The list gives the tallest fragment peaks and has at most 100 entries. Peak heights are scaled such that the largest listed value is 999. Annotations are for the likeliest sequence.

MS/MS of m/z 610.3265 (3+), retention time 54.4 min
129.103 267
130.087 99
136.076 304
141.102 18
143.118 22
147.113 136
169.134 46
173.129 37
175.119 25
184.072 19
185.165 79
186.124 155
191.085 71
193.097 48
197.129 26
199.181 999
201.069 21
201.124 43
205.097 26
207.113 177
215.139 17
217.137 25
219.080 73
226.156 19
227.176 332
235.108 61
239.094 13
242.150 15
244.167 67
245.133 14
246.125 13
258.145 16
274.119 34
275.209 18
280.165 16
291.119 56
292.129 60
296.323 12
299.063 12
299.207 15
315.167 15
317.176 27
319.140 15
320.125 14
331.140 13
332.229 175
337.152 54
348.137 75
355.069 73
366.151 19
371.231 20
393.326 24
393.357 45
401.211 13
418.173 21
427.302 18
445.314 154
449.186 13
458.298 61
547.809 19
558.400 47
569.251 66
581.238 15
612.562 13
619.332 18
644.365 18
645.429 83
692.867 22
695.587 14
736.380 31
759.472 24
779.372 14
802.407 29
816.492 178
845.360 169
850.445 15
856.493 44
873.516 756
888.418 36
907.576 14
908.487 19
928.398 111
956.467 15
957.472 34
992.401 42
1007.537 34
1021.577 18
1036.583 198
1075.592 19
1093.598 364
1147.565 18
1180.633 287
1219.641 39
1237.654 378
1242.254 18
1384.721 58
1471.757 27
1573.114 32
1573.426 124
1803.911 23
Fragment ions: 147.113 (y1), 275.209 (y2), 332.229 (y3), 445.314 (y4), 558.400 (y5), 645.429 (y6), 759.472 (y7), 816.492 (y8), 873.516 (y9), 1036.583 (y10), 1093.598 (y11), 1180.633 (y12), 1237.654 (y13), 619.332 (y13^2+), 1384.721 (y14), 692.867 (y14^2+), 1471.757 (y15), 227.176 (b2), 736.380 (b7), 956.467 (b9), 129.103 (y1-18), 130.087 (y1-17), 427.302 (y4-18), 371.231 (y7-18^2+), 856.493 (y9-17), 1075.592 (y11-18), 1219.641 (y13-18), 199.181 (a2), 173.129 (int. SL-28), 186.124 (int. GK), 191.085 (int. MS-28), 201.069 (int. MS-18), 201.124 (int. SL), 205.097 (int. FG), 207.113 (int. SF-28), 217.137 (int. IM-28), 219.080 (int. MS), 235.108 (int. SF), 245.133 (int. IM), 274.119 (int. SFG-18), 292.129 (int. SFG), 299.207 (int. LGK), 315.167 (int. NSL), 348.137 (int. MSF-18), 366.151 (int. MSF), 136.076 (imm. Y)
Sequences that fit:
* LIMSFGSGYGGNSLLGKK, probability 0.99
Modifications: none; Formula: C82H133N21O24S; Calculated mass: 1827.9553 Da; Order not fixed by the main ion series: none

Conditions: Species: Schistosoma mansoni. The sample: material: esophageal fragment; time: adult, 45 days after mouse infection. The protease here was trypsin.